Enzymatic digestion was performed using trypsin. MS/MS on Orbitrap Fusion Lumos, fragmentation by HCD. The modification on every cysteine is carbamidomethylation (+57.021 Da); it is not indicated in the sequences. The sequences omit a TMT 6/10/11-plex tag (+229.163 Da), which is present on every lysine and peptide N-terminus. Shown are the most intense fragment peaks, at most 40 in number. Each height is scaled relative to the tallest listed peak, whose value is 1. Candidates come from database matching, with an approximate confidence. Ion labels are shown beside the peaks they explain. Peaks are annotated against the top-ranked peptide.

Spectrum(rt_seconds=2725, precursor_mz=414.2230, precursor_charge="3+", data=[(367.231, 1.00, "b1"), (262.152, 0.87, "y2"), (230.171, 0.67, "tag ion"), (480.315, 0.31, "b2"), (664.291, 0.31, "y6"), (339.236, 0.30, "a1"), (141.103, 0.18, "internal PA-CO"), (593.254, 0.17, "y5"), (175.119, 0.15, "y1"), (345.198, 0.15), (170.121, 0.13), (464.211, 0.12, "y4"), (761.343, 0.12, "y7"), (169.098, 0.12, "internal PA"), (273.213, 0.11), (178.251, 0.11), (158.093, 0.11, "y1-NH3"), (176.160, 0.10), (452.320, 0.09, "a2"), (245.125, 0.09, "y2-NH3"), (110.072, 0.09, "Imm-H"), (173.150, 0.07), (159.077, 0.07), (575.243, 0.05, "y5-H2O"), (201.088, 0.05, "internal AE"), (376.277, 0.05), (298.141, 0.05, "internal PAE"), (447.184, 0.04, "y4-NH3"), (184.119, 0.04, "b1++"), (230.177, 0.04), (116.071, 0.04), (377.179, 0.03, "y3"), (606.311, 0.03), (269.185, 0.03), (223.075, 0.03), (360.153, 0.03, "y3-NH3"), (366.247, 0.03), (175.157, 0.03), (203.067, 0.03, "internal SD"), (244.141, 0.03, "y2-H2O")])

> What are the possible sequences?
HIPAESDSR
How sure: 99%

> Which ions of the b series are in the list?
b1 and b2.

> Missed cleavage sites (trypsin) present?
No site was missed.

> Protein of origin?
Endonuclease MutS2 (mutS2, B8G0M9), residues 358 to 366.

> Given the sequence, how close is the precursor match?
Using the theoretical m/z of 414.2210, one obtains an error of +4.9 ppm.